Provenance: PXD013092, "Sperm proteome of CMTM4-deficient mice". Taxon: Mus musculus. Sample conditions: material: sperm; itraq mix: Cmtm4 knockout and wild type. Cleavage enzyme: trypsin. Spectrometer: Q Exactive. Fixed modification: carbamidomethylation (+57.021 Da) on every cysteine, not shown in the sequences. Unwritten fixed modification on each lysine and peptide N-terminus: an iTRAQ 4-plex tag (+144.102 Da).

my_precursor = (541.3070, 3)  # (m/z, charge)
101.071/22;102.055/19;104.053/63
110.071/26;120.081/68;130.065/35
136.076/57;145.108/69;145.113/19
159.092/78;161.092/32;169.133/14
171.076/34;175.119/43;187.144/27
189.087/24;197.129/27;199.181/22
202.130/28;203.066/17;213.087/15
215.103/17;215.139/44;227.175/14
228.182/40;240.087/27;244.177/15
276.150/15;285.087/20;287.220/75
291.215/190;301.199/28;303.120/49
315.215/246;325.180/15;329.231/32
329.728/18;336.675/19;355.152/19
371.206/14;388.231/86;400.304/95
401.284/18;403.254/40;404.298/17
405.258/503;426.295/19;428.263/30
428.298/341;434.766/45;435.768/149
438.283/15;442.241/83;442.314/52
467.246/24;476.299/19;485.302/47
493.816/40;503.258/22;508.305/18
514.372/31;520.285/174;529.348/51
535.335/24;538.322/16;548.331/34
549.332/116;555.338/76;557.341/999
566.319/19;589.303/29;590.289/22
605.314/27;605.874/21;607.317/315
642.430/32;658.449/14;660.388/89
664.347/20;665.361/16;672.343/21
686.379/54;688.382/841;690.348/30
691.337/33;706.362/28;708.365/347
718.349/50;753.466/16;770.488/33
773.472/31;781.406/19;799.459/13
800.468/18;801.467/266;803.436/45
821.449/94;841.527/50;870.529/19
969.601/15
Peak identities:
immonium E: 102.055
immonium M: 104.053
tag ion: 145.108
internal-TS-28: 161.092
internal-TS-18: 171.076
internal-LT-28: 187.144
internal-TS: 189.087
internal-LT-18: 197.129
internal-II-28: 199.181
b1: 202.130
internal-SD: 203.066
internal-LT: 215.139
internal-II: 227.175
a2: 287.220
y1: 291.215
b2: 315.215
y2-17: 388.231
a3: 400.304
y2: 405.258
b3: 428.298
y3-17: 503.258
y3: 520.285
a4: 529.348
b4: 557.341
y4-18: 589.303
y4-17: 590.289
y4: 607.317
a5: 660.388
b5: 688.382
y5-18: 690.348
y5-17: 691.337
y5: 708.365
a6: 773.472
b6: 801.467
y6-18: 803.436
y6: 821.449
Proposed peptide: GIIEMLLTSDNK
Est. probability: 99%
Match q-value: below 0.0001 | Organism: Mus musculus